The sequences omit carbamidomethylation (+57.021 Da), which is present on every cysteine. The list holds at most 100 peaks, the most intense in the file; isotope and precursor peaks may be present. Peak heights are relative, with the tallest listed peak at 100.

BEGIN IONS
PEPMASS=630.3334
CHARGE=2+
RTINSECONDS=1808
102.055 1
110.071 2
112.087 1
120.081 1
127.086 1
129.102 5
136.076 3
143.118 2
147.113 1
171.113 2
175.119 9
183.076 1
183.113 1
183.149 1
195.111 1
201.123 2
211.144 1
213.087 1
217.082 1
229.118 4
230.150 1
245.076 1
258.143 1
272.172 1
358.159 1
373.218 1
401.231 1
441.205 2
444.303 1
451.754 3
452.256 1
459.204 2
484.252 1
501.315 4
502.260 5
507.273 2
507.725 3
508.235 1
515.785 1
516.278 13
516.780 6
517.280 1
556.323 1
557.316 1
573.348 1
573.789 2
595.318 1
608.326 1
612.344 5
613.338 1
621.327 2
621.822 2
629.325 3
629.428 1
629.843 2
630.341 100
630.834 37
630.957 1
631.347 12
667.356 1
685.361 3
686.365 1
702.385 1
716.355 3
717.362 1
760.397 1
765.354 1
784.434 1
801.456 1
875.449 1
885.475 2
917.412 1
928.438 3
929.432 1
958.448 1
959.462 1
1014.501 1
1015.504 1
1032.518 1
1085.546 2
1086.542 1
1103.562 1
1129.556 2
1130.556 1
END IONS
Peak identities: y1+ +R at 175.119, y3+ +LR at 444.303, y4+ +E at 573.348, y5+ +E at 702.385, y6+ +V at 801.456, y6++ at 401.231, y7++ +T at 451.754, y8++ +Q[Deamidated] at 516.278, y9++ +D at 573.789, b2+ +ID at 229.118, b3+ +Q[Deamidated] at 358.159, b4+ +T at 459.204, b9+ at 1085.546, y4-NH3+ at 556.323, y5-NH3+ at 685.361, y6-NH3+ at 784.434, y7-NH3+ at 885.475, y8-H2O++ at 507.273, y9-NH3+ at 1129.556, a2+ at 201.123, prec-H2O++ at 621.327, internal DQ[Deamidated]-CO at 217.082, internal DQ[Deamidated] at 245.076, imm. E at 102.055, imm. R-NH3 at 112.087, y7++ isotope at 452.256, y8++ isotope at 516.780, y8++ 2nd isotope at 517.280, prec-H2O++ isotope at 621.822, y5-NH3+ isotope at 686.365, b9+ isotope at 1086.542, y9-NH3+ isotope at 1130.556
Ranked matches:
- IDQ[Deamidated]TVEELRR, 99%
Modifications: deamidation on Q3; Elemental formula: C52H90N16O20; Error: +0.4 ppm; Backbone bonds with an ion: 8 of 9; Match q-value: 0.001; Order not shown by the fragments: L8-R9

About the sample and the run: Taxon: Homo sapiens. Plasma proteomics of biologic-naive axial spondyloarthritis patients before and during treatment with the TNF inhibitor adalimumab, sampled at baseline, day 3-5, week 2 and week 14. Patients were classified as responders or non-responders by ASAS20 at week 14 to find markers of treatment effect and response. Recorded for this sample: material: depleted plasma; treatment: adalimumab; clinical group: axial spondyloarthritis, non-responder. Peptides were generated by digestion with trypsin. The data come from Q Exactive HF.